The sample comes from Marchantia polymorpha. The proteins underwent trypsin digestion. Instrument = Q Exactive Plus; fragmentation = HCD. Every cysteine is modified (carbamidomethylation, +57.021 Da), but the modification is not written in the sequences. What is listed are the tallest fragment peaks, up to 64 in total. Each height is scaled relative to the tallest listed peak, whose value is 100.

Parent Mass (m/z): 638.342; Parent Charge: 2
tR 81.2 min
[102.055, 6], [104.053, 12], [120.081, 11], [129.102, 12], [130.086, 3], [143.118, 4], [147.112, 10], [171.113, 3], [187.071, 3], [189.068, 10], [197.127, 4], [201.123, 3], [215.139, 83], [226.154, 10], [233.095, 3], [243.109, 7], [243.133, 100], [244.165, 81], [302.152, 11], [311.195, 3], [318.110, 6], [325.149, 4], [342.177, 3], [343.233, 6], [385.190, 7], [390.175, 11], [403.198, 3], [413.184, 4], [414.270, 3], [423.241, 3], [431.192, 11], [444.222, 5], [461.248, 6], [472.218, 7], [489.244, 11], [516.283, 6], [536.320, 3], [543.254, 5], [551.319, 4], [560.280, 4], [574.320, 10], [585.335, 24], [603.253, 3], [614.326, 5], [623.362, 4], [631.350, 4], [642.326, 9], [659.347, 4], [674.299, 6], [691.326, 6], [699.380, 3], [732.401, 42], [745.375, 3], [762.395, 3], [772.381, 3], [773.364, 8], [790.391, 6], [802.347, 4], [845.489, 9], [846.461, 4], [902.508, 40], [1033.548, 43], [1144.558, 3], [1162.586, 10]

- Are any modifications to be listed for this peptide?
  No, none.

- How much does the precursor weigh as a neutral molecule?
  By the relation M = (m/z − 1.00728) × 2, M is 1274.669 Da.

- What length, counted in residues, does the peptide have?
  12 residues long.

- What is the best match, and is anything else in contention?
  IEMGLFGNAVPK, probability 99%

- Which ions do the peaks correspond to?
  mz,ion
243.133,b2
215.139,a2
244.165,y2
1033.548,y10
732.401,y7
902.508,y9
585.335,y6
129.102,y1-18
104.053,imm. M
120.081,imm. F
302.152,internal-MGL
431.192,b4
390.175,internal-FGNA
1162.586,y11
226.154,y2-18
147.112,y1
189.068,internal-MG
845.489,y8
243.109,internal-GNA
102.055,imm. E
318.110,internal-EMG
343.233,y3
413.184,b4-18
197.127,internal-VP
143.118,internal-GL-28
171.113,internal-GL
342.177,internal-GNAV
403.198,a4
414.270,y4
130.086,y1-17